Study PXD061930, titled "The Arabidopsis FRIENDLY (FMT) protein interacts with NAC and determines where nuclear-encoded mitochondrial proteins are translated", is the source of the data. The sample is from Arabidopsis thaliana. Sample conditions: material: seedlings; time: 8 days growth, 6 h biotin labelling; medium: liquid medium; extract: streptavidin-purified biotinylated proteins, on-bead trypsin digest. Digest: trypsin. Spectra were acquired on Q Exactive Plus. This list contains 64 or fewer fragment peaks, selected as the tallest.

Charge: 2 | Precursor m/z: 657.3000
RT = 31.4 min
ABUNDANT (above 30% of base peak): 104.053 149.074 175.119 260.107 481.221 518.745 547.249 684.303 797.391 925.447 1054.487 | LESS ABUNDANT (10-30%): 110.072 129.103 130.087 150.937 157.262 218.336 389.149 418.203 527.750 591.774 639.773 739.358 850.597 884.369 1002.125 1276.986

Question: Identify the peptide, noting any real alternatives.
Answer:
1. MQEQLHENER (confidence 99%)

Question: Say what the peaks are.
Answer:
| m/z | ion |
|---|---|
| 104.053 | immonium M |
| 110.072 | immonium H |
| 175.119 | y1 |
| 260.107 | b2 |
| 389.149 | b3 |
| 418.203 | y3 |
| 518.745 | y8-H2O^2 |
| 527.750 | y8^2 |
| 547.249 | y4 |
| 591.774 | y9^2 |
| 684.303 | y5 |
| 797.391 | y6 |
| 925.447 | y7 |
| 1054.487 | y8 |

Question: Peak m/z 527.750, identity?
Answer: Ion: y8^2. m/z: 527.750. Corresponds to the last 8 residues (EQLHENER), charge 2+.